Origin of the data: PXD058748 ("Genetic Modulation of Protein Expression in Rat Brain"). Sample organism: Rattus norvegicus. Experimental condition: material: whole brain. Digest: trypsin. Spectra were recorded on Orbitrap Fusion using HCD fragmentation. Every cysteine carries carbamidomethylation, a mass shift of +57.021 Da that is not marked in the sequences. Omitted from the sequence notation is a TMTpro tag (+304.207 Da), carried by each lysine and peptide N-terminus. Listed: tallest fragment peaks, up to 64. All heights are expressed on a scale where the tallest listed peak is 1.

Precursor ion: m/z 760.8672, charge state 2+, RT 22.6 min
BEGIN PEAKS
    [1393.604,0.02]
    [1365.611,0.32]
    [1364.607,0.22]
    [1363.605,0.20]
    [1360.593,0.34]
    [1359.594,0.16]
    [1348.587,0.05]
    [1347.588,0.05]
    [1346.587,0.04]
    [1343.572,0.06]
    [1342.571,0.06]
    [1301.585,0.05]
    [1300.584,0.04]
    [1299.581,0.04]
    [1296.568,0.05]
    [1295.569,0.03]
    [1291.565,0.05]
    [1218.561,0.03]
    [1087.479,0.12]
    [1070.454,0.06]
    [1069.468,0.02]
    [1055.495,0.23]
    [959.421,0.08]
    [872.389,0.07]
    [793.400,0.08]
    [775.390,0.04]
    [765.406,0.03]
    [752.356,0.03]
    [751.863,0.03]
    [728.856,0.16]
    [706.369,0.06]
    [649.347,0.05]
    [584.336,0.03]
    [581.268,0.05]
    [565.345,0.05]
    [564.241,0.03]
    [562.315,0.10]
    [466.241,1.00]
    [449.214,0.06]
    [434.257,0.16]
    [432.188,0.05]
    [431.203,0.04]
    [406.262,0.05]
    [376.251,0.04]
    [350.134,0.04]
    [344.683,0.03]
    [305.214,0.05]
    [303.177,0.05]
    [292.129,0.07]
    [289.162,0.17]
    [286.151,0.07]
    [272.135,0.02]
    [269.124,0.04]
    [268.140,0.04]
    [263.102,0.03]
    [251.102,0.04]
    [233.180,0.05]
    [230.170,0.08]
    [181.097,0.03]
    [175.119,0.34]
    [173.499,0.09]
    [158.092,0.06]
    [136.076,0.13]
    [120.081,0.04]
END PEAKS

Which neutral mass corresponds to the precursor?
The value is 1519.720 Da, the product of (m/z − 1.00728) and 2.

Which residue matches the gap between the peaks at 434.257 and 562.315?
That is a gap of 128.058, so it matches glutamine (Q) (residue mass 128.059).

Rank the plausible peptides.
EQSGSFDYQR [0.99]

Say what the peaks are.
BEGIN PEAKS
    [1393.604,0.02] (none)
    [1365.611,0.32] (none)
    [1364.607,0.22] (none)
    [1363.605,0.20] (none)
    [1360.593,0.34] (none)
    [1359.594,0.16] (none)
    [1348.587,0.05] (none)
    [1347.588,0.05] (none)
    [1346.587,0.04] (none)
    [1343.572,0.06] (none)
    [1342.571,0.06] (none)
    [1301.585,0.05] (none)
    [1300.584,0.04] (none)
    [1299.581,0.04] (none)
    [1296.568,0.05] (none)
    [1295.569,0.03] (none)
    [1291.565,0.05] (none)
    [1218.561,0.03] (b8+)
    [1087.479,0.12] (y9+)
    [1070.454,0.06] (y9-NH3+)
    [1069.468,0.02] (y9-H2O+)
    [1055.495,0.23] (b7+)
    [959.421,0.08] (y8+)
    [872.389,0.07] (y7+)
    [793.400,0.08] (b5+)
    [775.390,0.04] (b5-H2O+)
    [765.406,0.03] (a5+)
    [752.356,0.03] (parent-NH3++)
    [751.863,0.03] (parent-H2O++)
    [728.856,0.16] (none)
    [706.369,0.06] (b4+)
    [649.347,0.05] (b3+)
    [584.336,0.03] (none)
    [581.268,0.05] (y4+)
    [565.345,0.05] (none)
    [564.241,0.03] (y4-NH3+)
    [562.315,0.10] (b2+)
    [466.241,1.00] (y3+)
    [449.214,0.06] (y3-NH3+)
    [434.257,0.16] (b1+)
    [432.188,0.05] (none)
    [431.203,0.04] (none)
    [406.262,0.05] (a1+)
    [376.251,0.04] (none)
    [350.134,0.04] (internal SFD)
    [344.683,0.03] (none)
    [305.214,0.05] (tag ion)
    [303.177,0.05] (y2+)
    [292.129,0.07] (internal YQ)
    [289.162,0.17] (none)
    [286.151,0.07] (y2-NH3+)
    [272.135,0.02] (none)
    [269.124,0.04] (none)
    [268.140,0.04] (none)
    [263.102,0.03] (internal FD)
    [251.102,0.04] (none)
    [233.180,0.05] (none)
    [230.170,0.08] (none)
    [181.097,0.03] (none)
    [175.119,0.34] (y1+)
    [173.499,0.09] (none)
    [158.092,0.06] (y1-NH3+)
    [136.076,0.13] (immonium Y)
    [120.081,0.04] (immonium F)
END PEAKS